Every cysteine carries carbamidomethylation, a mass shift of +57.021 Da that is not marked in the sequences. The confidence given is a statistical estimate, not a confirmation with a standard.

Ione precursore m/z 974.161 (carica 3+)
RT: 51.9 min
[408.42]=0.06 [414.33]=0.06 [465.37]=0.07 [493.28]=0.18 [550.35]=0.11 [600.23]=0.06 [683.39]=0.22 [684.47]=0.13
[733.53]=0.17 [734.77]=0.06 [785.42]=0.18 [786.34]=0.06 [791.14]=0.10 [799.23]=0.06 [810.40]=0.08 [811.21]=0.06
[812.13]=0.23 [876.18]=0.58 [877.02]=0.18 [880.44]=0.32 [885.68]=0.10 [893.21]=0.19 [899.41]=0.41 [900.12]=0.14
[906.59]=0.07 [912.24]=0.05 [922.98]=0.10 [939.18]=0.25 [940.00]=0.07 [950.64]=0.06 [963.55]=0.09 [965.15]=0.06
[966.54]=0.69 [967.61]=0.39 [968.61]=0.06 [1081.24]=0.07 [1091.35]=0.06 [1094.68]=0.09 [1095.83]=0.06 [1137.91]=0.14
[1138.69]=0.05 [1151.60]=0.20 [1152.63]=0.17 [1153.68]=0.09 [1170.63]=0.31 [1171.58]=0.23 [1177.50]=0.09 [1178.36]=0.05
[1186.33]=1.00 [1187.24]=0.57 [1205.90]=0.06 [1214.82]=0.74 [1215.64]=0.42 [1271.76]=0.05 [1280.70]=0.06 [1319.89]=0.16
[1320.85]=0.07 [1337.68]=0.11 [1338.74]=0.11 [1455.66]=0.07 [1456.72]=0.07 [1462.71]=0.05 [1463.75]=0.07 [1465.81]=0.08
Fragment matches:
1186.33: y26 2+
1214.82: y27 2+
966.54: y10
876.18: y19 2+
899.41: y30 3+
967.61: y10 13C
880.44: y29 3+
1170.63: b14
812.13: b19-H2O 2+
1171.58: b14 13C
683.39: y7
1151.60: y13
493.28: b6
733.53: y16 2+
1319.89: y29 2+
1137.91: y25 2+
1338.74: y15 13C
550.35: b7
1337.68: y15
791.14: y17 2+ or y26 3+
922.98: y31 3+
885.68: b20 2+
1094.68: y12
1465.81: y16
1456.72: b17 13C
1081.24: y24 2+
465.37: a6
1455.66: b17
1095.83: y12 13C
1280.70: y14
Ranked matches:
#1 GPAGPIGPP(ox)GPAGQP(ox)GDKGEGGAP(ox)GLP(ox)GIAGPR, moderate

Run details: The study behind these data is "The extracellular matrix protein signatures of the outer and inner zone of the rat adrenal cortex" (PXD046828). Sample source (organism): Rattus norvegicus. Recorded for this sample: strain: Sprague-Dawley; extract: decellularized extracellular matrix; sex: female. The protein sample was treated with trypsin for digestion. The instrument was LTQ Orbitrap Velos, and the fragmentation method was CID. Expect fragment mass errors of up to 0.5 m/z.